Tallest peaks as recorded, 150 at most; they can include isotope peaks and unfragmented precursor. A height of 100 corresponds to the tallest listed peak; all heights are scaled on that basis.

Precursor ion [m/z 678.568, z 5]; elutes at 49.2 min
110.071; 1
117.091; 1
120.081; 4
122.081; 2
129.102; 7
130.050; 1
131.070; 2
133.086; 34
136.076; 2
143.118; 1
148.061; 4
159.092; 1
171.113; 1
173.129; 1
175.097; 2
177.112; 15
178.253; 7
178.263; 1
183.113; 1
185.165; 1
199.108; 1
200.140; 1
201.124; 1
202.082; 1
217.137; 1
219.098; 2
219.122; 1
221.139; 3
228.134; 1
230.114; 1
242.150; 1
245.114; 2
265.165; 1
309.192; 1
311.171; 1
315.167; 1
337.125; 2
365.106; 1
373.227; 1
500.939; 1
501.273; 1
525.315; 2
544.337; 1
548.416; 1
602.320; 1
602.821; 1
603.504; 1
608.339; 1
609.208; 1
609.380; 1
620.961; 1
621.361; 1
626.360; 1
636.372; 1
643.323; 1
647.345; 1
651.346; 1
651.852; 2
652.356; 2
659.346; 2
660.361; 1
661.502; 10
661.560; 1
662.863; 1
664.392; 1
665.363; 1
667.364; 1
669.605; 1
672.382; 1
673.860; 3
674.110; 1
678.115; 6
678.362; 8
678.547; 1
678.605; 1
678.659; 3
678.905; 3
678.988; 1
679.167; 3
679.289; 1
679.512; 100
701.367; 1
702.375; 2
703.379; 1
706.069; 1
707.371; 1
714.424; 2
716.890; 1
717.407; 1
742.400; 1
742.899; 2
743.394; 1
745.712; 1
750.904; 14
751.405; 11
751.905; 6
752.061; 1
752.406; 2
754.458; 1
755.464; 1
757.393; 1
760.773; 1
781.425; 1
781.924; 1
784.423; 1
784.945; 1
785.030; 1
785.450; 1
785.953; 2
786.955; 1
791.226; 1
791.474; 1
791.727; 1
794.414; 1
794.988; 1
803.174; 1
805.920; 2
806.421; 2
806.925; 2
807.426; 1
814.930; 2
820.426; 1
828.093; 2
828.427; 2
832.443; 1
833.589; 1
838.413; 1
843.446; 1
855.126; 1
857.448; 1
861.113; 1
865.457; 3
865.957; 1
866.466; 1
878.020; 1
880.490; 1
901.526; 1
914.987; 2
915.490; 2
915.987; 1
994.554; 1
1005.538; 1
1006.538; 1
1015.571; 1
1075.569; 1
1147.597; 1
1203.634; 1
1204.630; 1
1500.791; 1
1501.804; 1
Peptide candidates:
1. MLKLLDFGSLSNLQVTQPTVGMNFKTPRGPV (99%)
PTMs: none | Calculated mass: 3387.8047 Da | Backbone bonds with an ion: 19 of 30 | Source protein: Small ribosomal subunit protein eS17 (RPS17, P08708) | Location: 105-135 | Organism: Homo sapiens | Observed mass: 3387.804 Da | Order taken from the database: L2-K3, L4-D6, G8-S9, L10-N12, G21-M22, P27-V31
Fragment matches: imm F 120.081, a2 217.137, int(LSN) 315.167, b3 373.227, y14(3+) 500.939, y14(3+)+i 501.273, y5 525.315, y11(2+) 602.320, y11(2+)+i 602.821, y6 626.360, b12-H2O(2+) 651.346, y12(2+) 651.852, y30(5+) 652.356, b12(2+) 660.361, y13(2+) 702.375, b6 714.424, b13(2+) 716.890, y14-NH3(2+) 742.400, y14-NH3(2+)+i 742.899, y14-NH3(2+)+2i 743.394, y14(2+) 750.904, y14(2+)+i 751.405, y14(2+)+2i 751.905, y14(2+)+3i 752.406, y7 754.458, y7+i 755.464, y15-H2O(2+) 805.920, y15-NH3(2+) 806.421, y15-NH3(2+)+i 806.925, y15-NH3(2+)+2i 807.426, y15(2+) 814.930, y24(3+) 843.446, y16(2+) 865.457, y16(2+)+i 865.957, y16(2+)+2i 866.466, y8 901.526, y17(2+) 914.987, y17(2+)+i 915.490, y17(2+)+2i 915.987, b9 1005.538, b9+i 1006.538, y9 1015.571, y11 1203.634, y11+i 1204.630, y14 1500.791, y14+i 1501.804

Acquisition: Sample species: Homo sapiens. Recorded for this sample: material: cell lysate affinity pull-down; extract: anti-HA pull-down. The digesting enzyme was Glu-C. Mass spectrometer Orbitrap Fusion Lumos, fragmentation HCD.